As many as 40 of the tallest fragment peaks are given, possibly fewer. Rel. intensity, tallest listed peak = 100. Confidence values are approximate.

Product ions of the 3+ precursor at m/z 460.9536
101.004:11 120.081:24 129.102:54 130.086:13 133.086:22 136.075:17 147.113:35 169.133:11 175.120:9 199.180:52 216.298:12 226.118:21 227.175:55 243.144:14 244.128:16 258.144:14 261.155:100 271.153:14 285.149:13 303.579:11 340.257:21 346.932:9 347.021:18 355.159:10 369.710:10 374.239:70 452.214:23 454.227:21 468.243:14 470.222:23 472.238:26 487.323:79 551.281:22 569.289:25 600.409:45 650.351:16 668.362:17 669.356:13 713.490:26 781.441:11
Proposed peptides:
  EKDVPVLIILNK (confidence 99%)
Formula: C64H113N15O18
Calculated monoisotopic mass: 1379.8388 Da
Error: +0.1 ppm
Bonds covered: 9 of 11
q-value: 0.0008
Neutral mass: 1379.839 Da
Matched peaks:
101.004 11 ?
120.081 24 ?
129.102 54 y1-H2O
130.086 13 y1-NH3
133.086 22 ?
136.075 17 ?
147.113 35 y1
169.133 11 ?
175.120 9 ?
199.180 52 internal LI-CO
216.298 12 ?
226.118 21 ?
227.175 55 internal LI
243.144 14 y2-H2O
244.128 16 y2-NH3
258.144 14 b2
261.155 100 y2
271.153 14 ?
285.149 13 b5 2+
303.579 11 ?
340.257 21 internal LII
346.932 9 ?
347.021 18 ?
355.159 10 b3-H2O
369.710 10 ?
374.239 70 y3
452.214 23 ?
454.227 21 b4-H2O
468.243 14 ?
470.222 23 ?
472.238 26 b4
487.323 79 y4
551.281 22 b5-H2O
569.289 25 b5
600.409 45 y5
650.351 16 b6-H2O
668.362 17 b6
669.356 13 ?
713.490 26 y6
781.441 11 b7

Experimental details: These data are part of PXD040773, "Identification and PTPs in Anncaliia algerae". The sample was prepared from Anncaliia algerae. The study sought new polar tube proteins of the microsporidian Anncaliia algerae. Polar tubes were purified from germinated spores, and their proteins were extracted in three ways (total extract, SDS extract, and sequential SDS then DTT extract) and identified by LC-MS/MS. Sample details: material: purified polar tubes from germinated spores; extract: total extract: 2.5% SDS with 100 mM DTT. Proteins were proteolysed with trypsin. Precursors were fragmented using HCD; instrument: Q Exactive HF.